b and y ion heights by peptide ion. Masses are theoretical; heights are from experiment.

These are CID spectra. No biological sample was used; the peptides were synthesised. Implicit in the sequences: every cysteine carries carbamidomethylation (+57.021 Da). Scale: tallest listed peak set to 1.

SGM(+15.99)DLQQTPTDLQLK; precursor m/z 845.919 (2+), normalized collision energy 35
260.197 (0.02) y2
292.096 (0.02) b3
388.255 (0.05) y3
407.123 (0.06) b4
458.261 (0.01) y8++
501.340 (0.10) y4
520.207 (0.11) b5
522.290 (0.01) y9++
586.320 (0.02) y10++
616.366 (0.05) y5
648.266 (0.11) b6
700.375 (0.02) y12++
717.414 (0.04) y6
773.893 (0.04) y13++
776.324 (0.21) b7
802.403 (0.06) y14++
814.467 (1.00) y7
877.372 (0.26) b8
915.515 (0.51) y8
1043.573 (0.25) y9
1075.472 (0.03) b10
1171.632 (0.28) y10
1190.499 (0.10) b11
1284.716 (0.05) y11
1303.583 (0.07) b12
1399.743 (0.04) y12
1431.642 (0.07) b13
1544.726 (0.09) b14
1546.778 (0.01) y13

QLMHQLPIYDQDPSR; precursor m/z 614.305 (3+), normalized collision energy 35
175.119 (0.01) y1
180.106 (0.01) y3++
237.619 (0.01) y4++
242.150 (0.02) b2
255.628 (0.01) b4++
262.151 (0.02) y2
301.648 (0.04) y5++
319.658 (0.01) b5++
359.162 (0.71) y6++
359.204 (0.71) y3
373.190 (0.01) b3
376.200 (0.09) b6++
424.726 (0.54) b7++
440.693 (0.39) y7++
474.231 (0.48) y4
481.268 (0.54) b8++
497.235 (0.02) y8++
510.249 (0.03) b4
545.762 (1.00) y9++
562.800 (0.44) b9++
602.289 (0.83) y5
602.304 (0.83) y10++
620.313 (0.10) b10++
638.308 (0.03) b5
666.333 (0.03) y11++
684.342 (0.33) b11++
717.316 (0.74) y6
741.856 (0.43) b12++
751.392 (0.61) b6
800.383 (0.08) y13++
833.898 (0.02) b14++
848.445 (0.02) b7
856.925 (0.02) y14++
880.380 (0.87) y7
961.529 (0.29) b8
993.464 (0.09) y8
1090.516 (0.22) y9
1124.592 (0.04) b9
1203.600 (0.01) y10
1239.619 (0.02) b10
1367.678 (0.01) b11
1482.705 (0.01) b12

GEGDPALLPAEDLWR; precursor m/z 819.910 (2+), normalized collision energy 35
244.093 (0.01) b3
359.120 (0.02) b4
361.198 (0.01) y2
456.173 (0.01) b5
474.282 (0.02) y3
500.267 (0.01) y8++
527.210 (0.04) b6
556.809 (0.01) y9++
589.309 (0.02) y4
640.294 (0.46) b7
640.854 (0.46) y11++
698.367 (0.01) y12++
718.352 (0.02) y5
726.878 (0.01) y13++
753.378 (0.66) b8
789.389 (0.01) y6
791.399 (0.01) y14++
850.430 (0.01) b9
886.442 (1.00) y7
921.468 (0.01) b10
999.526 (0.34) y8
1050.510 (0.01) b11
1112.610 (0.07) y9
1165.537 (0.01) b12
1183.647 (0.02) y10
1278.621 (0.01) b13
1280.700 (0.09) y11
1395.727 (0.01) y12
1452.748 (0.01) y13
1464.701 (0.01) b14

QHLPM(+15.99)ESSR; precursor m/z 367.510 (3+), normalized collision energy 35
131.579 (0.01) y2++
175.095 (0.02) y3++
175.119 (0.02) y1
190.108 (0.01) b3++
238.634 (0.02) b4++
239.616 (0.02) y4++
262.151 (0.04) y2
266.125 (0.03) b2
312.152 (0.22) b5++
349.183 (0.26) y3
361.661 (1.00) y6++
376.673 (0.05) b6++
379.209 (0.05) b3
418.203 (0.02) y7++
420.189 (0.04) b7++
463.705 (0.03) b8++
476.262 (0.02) b4
478.226 (0.20) y4
486.732 (0.01) y8++
623.297 (0.01) b5
625.261 (0.01) y5
752.340 (0.01) b6

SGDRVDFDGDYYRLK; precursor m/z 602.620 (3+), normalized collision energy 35
208.598 (0.01) b4++
208.653 (0.01) y3++
258.132 (0.01) b5++
260.088 (0.05) b3
260.197 (0.05) y2
290.184 (0.05) y4++
315.646 (0.02) b6++
371.716 (0.88) y5++
389.180 (0.04) b7++
416.189 (0.25) b4
416.298 (0.25) y3
429.229 (0.15) y6++
446.693 (0.11) b8++
457.740 (1.00) y7++
475.204 (0.05) b9++
515.254 (0.40) y8++
515.257 (0.40) b5
532.718 (0.15) b10++
579.361 (0.71) y4
588.788 (0.68) y9++
614.249 (0.06) b11++
630.284 (0.87) b6
646.301 (0.07) y10++
695.781 (0.09) b12++
695.836 (0.09) y11++
742.425 (0.35) y5
773.831 (0.36) b13++
773.886 (0.36) y12++
777.353 (0.31) b7
830.374 (0.36) b14++
831.400 (0.23) y13++
857.452 (0.14) y6
859.910 (0.06) y14++
892.380 (0.67) b8
914.473 (0.19) y7
949.401 (0.10) b9
1029.500 (0.08) y8
1064.428 (0.39) b10
1176.568 (0.01) y9
1227.491 (0.02) b11
1390.555 (0.01) b12
1390.664 (0.01) y11

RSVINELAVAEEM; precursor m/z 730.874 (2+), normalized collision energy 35
244.140 (0.01) b2
279.101 (0.14) y2
343.209 (0.02) b3
350.193 (0.01) b6++
408.144 (0.06) y3
442.253 (0.03) b8++
456.293 (0.07) b4
479.181 (0.25) y4
491.788 (0.14) b9++
527.306 (0.09) b10++
570.336 (0.16) b5
578.249 (0.21) y5
591.828 (0.34) b11++
649.286 (0.16) y6
656.349 (0.99) b12++
699.378 (0.30) b6
762.370 (0.04) y7
812.462 (0.19) b7
883.500 (0.33) b8
891.413 (0.19) y8
982.568 (1.00) b9
1005.456 (0.04) y9
1053.605 (0.29) b10
1182.648 (0.25) b11
1217.608 (0.01) y11
1311.690 (0.02) b12

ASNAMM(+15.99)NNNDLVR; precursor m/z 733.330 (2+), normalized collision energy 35
273.119 (0.12) b3
274.187 (0.29) y2
344.156 (0.27) b4
387.271 (0.42) y3
475.197 (0.25) b5
496.235 (0.06) y8++
502.298 (0.26) y4
561.755 (0.23) y9++
597.274 (0.48) y10++
616.341 (0.35) y5
622.232 (0.26) b6
654.295 (0.61) y11++
697.811 (0.50) y12++
844.427 (0.76) y7
850.318 (0.14) b8
964.361 (0.13) b9
991.463 (1.00) y8
1079.388 (0.16) b10
1122.503 (0.66) y9
1192.472 (0.09) b11
1193.540 (0.18) y10
1291.541 (0.32) b12
1307.583 (0.01) y11

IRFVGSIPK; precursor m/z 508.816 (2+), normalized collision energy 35
147.113 (0.01) y1
244.166 (0.47) y2
251.155 (0.01) y5++
270.192 (0.02) b2
287.179 (0.01) b5++
330.695 (0.01) b6++
357.250 (0.02) y3
374.224 (0.01) y7++
387.237 (0.01) b7++
417.261 (0.01) b3
435.763 (0.01) b8++
444.282 (0.01) y4
452.274 (0.01) y8++
501.303 (0.01) y5
516.329 (0.01) b4
573.351 (0.01) b5
600.372 (0.01) y6
660.383 (0.09) b6
747.440 (0.05) y7
773.467 (1.00) b7
870.520 (0.01) b8
903.541 (0.01) y8

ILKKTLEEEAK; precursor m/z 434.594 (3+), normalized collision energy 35
147.113 (0.11) y1
174.100 (0.01) y3++
218.150 (0.36) y2
227.175 (0.19) b2
242.186 (0.04) b4++
292.710 (0.01) b5++
347.193 (0.05) y3
349.252 (0.03) b6++
355.270 (0.02) b3
359.685 (0.03) y6++
410.208 (0.04) y7++
413.773 (0.24) b7++
474.256 (0.12) y8++
476.235 (0.07) y4
478.295 (0.02) b8++
483.365 (0.05) b4
538.303 (1.00) y9++
542.816 (0.59) b9++
578.335 (0.21) b10++
584.413 (0.03) b5
594.845 (0.58) y10++
605.278 (0.08) y5
697.497 (0.01) b6
718.362 (0.03) y6
819.409 (0.06) y7
826.540 (0.01) b7
947.504 (0.07) y8
955.582 (0.01) b8

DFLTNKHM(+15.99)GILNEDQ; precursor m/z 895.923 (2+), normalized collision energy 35
262.103 (0.01) y2
263.103 (0.01) b2
376.187 (0.02) b3
391.146 (0.01) y3
477.234 (0.02) b4
502.237 (0.01) b8++
505.189 (0.05) y4
530.748 (0.01) b9++
587.290 (0.03) b10++
591.277 (0.01) b5
618.273 (0.08) y5
643.832 (0.03) b11++
657.809 (0.02) y11++
700.853 (0.06) b12++
708.333 (0.07) y12++
719.372 (0.02) b6
731.357 (0.03) y6
764.875 (0.06) y13++
765.375 (0.21) b13++
788.378 (0.05) y7
822.888 (1.00) b14++
838.409 (0.59) y14++
856.431 (0.09) b7
935.414 (0.04) y8
1003.467 (0.06) b8
1060.488 (0.03) b9
1072.473 (0.07) y9
1173.572 (0.12) b10
1200.568 (0.03) y10
1286.656 (0.07) b11
1314.611 (0.03) y11
1400.699 (0.02) b12
1415.658 (0.02) y12
1528.742 (0.01) y13
1529.742 (0.01) b13
1644.769 (0.02) b14
1675.811 (0.01) y14

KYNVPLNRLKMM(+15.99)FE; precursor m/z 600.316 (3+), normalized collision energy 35
253.142 (0.01) b4++
292.166 (0.02) b2
295.129 (0.06) y2
301.668 (0.01) b5++
351.153 (0.01) y5++
358.211 (0.03) b6++
406.208 (0.01) b3
415.232 (0.01) b7++
442.164 (0.03) y3
493.283 (0.03) b8++
505.277 (0.06) b4
542.768 (0.07) y8++
549.825 (0.02) b9++
573.205 (0.27) y4
602.330 (0.01) b5
613.872 (0.06) b10++
647.836 (0.31) y10++
679.392 (0.03) b11++
697.370 (0.09) y11++
701.300 (0.02) y5
715.414 (0.01) b6
752.910 (0.12) b12++
754.392 (0.42) y12++
814.384 (0.02) y6
826.444 (0.13) b13++
829.457 (0.01) b7
835.923 (1.00) y13++
970.485 (0.01) y7
985.558 (0.01) b8
1084.528 (0.01) y8
1098.642 (0.02) b9
1197.612 (0.01) y9
1226.737 (0.01) b10
1294.665 (0.03) y10
1357.777 (0.01) b11
1393.733 (0.01) y11

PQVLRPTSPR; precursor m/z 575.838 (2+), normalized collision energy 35
175.119 (0.05) y1
226.119 (0.36) b2
272.172 (0.08) y2
279.156 (0.01) y5++
325.187 (0.22) b3
346.216 (0.01) b6++
357.206 (0.02) y6++
359.204 (0.06) y3
396.740 (0.01) b7++
413.748 (0.06) y7++
438.271 (0.21) b4
440.256 (0.02) b8++
460.251 (0.04) y4
463.283 (0.11) y8++
527.312 (0.18) y9++
557.304 (1.00) y5
594.372 (0.26) b5
691.425 (0.02) b6
713.405 (0.04) y6
792.473 (0.05) b7
826.489 (0.03) y7
879.505 (0.11) b8
925.558 (0.04) y8
976.557 (0.08) b9
1053.616 (0.01) y9